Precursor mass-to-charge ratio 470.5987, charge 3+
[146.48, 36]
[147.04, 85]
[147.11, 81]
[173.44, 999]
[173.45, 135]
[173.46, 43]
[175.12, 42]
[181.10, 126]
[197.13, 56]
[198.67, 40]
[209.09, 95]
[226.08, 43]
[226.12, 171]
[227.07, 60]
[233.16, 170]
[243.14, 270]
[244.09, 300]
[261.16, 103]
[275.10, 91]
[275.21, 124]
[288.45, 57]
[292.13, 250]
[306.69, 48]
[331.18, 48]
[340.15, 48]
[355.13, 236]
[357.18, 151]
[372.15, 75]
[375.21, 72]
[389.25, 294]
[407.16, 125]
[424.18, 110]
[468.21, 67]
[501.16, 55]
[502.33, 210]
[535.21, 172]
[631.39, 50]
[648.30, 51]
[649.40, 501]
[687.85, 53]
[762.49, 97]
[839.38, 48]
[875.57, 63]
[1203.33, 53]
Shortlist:
* YQDQLIFINKK (0.99)
Formula: C66H104N16O18
Intensity explained: 38%
Backbone bonds with an ion: 9 of 10
From protein: Uncharacterized protein (CD630_27160, Q183F1)
Taxon: Clostridioides difficile
Stretches of unproven order: Y1-Q2
Matched peaks: {"y5": 649.40, "y3": 389.25, "b2": 292.13, "y4": 502.33, "b4": 535.21, "internal DQL": 357.18, "b3": 407.16, "y2": 275.21, "y6": 762.49, "b2-17": 275.10, "y1": 147.11, "internal QDQ": 372.15, "y7": 875.57, "b5": 648.30}

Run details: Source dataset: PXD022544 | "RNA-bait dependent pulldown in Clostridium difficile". Material from Clostridioides difficile 630 was analysed. Bait RNAs coupled to adaptor-biotin streptavidin Dynabeads M-270; lysate applied, washed, eluted with LDS sample buffer; LC-MS/MS on Orbitrap Fusion. The sample: strain: 630; material: cell lysate; extract: RNA-bait pull-down eluate (streptavidin beads). enzyme=trypsin. Fragmentation by HCD; spectra measured on Orbitrap Fusion.